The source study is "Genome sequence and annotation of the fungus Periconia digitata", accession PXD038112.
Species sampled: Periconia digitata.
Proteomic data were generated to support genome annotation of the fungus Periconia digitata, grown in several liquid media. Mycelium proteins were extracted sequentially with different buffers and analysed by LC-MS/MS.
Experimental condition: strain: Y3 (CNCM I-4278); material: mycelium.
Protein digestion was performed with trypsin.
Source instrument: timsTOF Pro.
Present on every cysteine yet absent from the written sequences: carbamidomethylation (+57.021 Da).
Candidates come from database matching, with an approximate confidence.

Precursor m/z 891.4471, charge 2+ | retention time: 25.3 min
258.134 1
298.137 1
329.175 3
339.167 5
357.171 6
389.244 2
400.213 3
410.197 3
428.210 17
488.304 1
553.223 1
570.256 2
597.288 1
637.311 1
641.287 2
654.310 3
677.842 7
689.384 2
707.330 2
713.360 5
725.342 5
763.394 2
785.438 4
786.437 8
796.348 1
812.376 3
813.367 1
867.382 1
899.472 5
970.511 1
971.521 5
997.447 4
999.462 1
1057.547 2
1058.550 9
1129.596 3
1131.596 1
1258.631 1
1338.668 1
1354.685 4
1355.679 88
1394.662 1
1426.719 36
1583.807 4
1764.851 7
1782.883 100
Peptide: EAGVAPEASANPEAVIEK
Est. probability: 99%
Chemical formula: C76H124N20O29 | Theoretical neutral mass: 1780.8843 Da | Mass error: -2.6 ppm | Explained intensity: 22% | Bonds covered: 9 of 17 | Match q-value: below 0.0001 | Species: Periconia digitata
Peak labels: 389.244 [y3]; 488.304 [y4]; 785.438 [y7]; 899.472 [y8]; 970.511 [y9]; 1057.547 [y10]; 1354.685 [y13]; 677.842 [y13++]; 713.360 [y14++]; 357.171 [b4]; 428.210 [b5]; 654.310 [b7]; 725.342 [b8]; 812.376 [b9]; 997.447 [b11]; 339.167 [b4-H2O]; 410.197 [b5-H2O]; 707.330 [b8-H2O]; 298.137 [int. APE]